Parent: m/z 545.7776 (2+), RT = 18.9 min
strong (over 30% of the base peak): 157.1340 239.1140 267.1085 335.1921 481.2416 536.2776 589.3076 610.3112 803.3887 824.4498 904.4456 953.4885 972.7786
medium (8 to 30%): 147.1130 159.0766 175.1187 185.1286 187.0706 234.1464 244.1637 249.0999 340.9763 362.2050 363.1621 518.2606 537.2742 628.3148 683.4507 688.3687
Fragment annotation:
y1 +K	147.1130
y2 +S	234.1464
y3 +T	335.1921
y5 +FQ	610.3112
y6++ +I	362.2050
y7 +T	824.4498
y8 +E	953.4885
b2 +HE	267.1085
b4 +TI	481.2416
b5 +F	628.3148
b2-H2O	249.0999
a2	239.1140
prec-NH3++	537.2742
Top candidate: HETIFQTSK, probability 0.99
Mods: none; Error: -4.4 ppm; Explained intensity: 48%; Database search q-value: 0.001; Protein match: Eukaryotic translation initiation factor isoform 4E (EIF(ISO)4E, O04663)

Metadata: Material from Arabidopsis thaliana was analysed. Protease for the digest: trypsin.